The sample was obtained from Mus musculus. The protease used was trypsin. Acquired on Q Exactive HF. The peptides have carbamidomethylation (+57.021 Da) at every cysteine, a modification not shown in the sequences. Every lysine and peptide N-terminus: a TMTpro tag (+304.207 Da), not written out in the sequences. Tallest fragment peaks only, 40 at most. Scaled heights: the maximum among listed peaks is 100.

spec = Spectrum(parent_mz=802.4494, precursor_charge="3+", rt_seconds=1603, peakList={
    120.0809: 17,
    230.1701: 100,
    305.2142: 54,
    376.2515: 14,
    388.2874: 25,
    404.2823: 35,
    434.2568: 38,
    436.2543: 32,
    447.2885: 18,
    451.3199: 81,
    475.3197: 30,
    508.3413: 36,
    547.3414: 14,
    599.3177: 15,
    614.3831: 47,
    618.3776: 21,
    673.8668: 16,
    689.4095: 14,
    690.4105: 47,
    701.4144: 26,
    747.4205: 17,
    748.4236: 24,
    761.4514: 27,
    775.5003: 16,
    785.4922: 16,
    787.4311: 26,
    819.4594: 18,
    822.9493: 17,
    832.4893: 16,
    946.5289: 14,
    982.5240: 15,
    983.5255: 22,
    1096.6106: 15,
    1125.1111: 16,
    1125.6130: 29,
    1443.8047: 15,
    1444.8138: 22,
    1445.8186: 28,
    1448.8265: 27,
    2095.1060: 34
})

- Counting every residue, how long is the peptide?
  Peptide length = 12 residues.

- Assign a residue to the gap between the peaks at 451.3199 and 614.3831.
  Between the peaks lies a gap of 163.0632, matching tyrosine (Y), for which the residue mass is 163.0633.

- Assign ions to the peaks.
  120.0809 is imm F, 305.2142 is intact tag, 436.2543 is b1, 451.3199 is y1, 599.3177 is b2, 614.3831 is y2, 673.8668 is b6 2+, 761.4514 is y3, 787.4311 is b8 2+, 822.9493 is b9 2+, 832.4893 is y4, 946.5289 is y5

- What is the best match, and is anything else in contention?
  {"MYKEEGLNAFYK": "confident"}

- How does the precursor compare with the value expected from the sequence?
  The m/z should be 802.4500 in theory, so the error is -0.8 ppm.

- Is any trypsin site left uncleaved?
  1, located after K3.

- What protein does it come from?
  Solute carrier family 25 member 3 (Slc25a3, Q8VEM8), residues 202 to 213.

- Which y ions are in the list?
  y1, y2, y3, y4 and y5.